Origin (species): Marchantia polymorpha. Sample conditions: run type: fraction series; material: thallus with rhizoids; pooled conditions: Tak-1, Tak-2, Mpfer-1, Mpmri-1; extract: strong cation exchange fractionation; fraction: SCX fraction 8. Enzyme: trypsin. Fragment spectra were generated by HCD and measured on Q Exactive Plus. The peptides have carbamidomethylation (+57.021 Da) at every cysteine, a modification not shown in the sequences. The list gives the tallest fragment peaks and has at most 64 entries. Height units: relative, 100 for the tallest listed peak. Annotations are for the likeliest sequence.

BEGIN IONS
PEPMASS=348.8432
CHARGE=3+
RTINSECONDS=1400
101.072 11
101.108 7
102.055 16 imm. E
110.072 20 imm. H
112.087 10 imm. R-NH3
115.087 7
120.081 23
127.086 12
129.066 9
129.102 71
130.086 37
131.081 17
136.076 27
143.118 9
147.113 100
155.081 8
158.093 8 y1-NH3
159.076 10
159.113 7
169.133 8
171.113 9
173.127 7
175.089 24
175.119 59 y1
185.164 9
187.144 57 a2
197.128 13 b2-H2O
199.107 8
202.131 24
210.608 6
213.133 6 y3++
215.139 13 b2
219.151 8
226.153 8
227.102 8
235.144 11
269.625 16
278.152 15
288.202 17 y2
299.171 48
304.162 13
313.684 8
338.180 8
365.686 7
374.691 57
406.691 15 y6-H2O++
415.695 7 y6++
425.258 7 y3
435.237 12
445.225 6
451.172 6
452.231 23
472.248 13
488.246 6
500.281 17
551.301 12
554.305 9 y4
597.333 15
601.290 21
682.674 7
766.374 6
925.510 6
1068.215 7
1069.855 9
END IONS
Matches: {"TLEM(ox)EHLR": 0.99}
Modified residues: oxidation on M4 | Formula: C43H73N13O15S | Monoisotopic mass: 1043.5070 Da | Mass error: +0.8 ppm | Bond coverage: 5 of 7 | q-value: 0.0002 | Protein match: Lipoxygenase (AXG93_2381s1250, A0A176VNA9) | Organism: Marchantia polymorpha | Stretches of unproven order: T1-L2, E3-M4